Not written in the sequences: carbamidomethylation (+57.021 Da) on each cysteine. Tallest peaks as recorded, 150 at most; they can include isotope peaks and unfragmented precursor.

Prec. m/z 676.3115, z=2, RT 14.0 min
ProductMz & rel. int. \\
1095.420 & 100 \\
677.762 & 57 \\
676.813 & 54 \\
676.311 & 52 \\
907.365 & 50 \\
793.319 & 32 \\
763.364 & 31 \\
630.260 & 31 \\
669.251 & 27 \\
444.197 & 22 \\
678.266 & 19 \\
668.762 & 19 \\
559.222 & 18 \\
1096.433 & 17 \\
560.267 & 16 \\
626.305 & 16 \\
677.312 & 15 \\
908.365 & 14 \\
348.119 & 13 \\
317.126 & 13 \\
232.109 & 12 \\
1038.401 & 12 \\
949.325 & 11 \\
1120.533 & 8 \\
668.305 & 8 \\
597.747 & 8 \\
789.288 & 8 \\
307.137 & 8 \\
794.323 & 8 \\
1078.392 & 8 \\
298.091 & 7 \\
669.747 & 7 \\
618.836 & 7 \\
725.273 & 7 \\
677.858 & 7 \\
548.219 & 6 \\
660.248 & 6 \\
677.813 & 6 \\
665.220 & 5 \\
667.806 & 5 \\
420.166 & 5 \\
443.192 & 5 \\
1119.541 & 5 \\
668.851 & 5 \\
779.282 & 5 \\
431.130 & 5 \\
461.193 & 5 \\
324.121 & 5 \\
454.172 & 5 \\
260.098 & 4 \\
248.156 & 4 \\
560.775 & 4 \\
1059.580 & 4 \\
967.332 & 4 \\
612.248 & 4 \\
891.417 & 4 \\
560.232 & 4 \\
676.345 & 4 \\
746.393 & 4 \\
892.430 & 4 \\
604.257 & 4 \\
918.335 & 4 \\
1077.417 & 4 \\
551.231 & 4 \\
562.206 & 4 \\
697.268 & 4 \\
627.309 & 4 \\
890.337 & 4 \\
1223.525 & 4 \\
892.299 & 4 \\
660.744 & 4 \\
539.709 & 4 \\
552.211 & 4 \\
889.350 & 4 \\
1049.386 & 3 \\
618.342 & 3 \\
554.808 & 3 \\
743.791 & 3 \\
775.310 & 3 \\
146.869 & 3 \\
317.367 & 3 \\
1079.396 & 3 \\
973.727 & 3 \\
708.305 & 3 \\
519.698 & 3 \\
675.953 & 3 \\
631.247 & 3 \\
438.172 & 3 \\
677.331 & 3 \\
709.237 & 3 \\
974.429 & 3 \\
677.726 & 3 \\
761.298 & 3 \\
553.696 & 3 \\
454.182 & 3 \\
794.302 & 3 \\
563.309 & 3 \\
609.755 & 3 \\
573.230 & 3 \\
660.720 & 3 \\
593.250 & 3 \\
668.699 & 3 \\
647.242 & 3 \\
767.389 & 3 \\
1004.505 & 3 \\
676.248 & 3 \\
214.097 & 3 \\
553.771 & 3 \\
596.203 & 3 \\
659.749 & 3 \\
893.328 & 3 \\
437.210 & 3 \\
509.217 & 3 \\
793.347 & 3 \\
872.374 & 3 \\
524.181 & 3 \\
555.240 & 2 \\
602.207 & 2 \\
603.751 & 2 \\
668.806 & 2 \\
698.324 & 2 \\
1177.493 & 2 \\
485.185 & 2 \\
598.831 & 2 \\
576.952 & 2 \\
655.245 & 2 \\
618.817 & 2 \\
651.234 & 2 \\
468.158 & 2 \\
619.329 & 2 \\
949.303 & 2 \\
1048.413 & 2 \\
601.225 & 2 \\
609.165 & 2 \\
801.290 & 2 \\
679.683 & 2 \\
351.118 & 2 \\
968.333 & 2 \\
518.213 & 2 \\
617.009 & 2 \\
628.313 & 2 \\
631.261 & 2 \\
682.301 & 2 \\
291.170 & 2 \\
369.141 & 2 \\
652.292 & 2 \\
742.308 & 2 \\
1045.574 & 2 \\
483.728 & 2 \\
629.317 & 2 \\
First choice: TMDLQHGSSFTK
Chance of being right: 85%
Modified residues: none
Error: -11.4 ppm
Intensity explained: 23%
Backbone bonds with an ion: 6 of 11
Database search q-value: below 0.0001
Precursor neutral mass: 1350.608 Da
Order not fixed by the main ion series: T1-M2, G7-F10, T11-K12
Peak labels: 248.156 is y2 | 626.305 is y6 | 763.364 is y7 | 891.417 is y8 | 1004.505 is y9 | 1119.541 is y10 | 560.267 is y10^2+ | 348.119 is b3 | 461.193 is b4 | 437.210 is y8-18^2+ | 443.192 is b4-18 | 708.305 is b6-18 | 667.806 is precursor-17^2+ | 676.311 is precursor^2+ | 627.309 is y6 iso1 | 628.313 is y6 iso2 | 668.305 is precursor-17^2+ iso1 | 668.806 is precursor-17^2+ iso2 | 676.813 is precursor^2+ iso1 | 677.312 is precursor^2+ iso2

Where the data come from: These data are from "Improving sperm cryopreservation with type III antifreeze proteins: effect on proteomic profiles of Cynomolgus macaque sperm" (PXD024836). Experimental condition: organism: Macaca fascicularis; material: sperm. enzyme=trypsin. Source instrument: timsTOF Pro.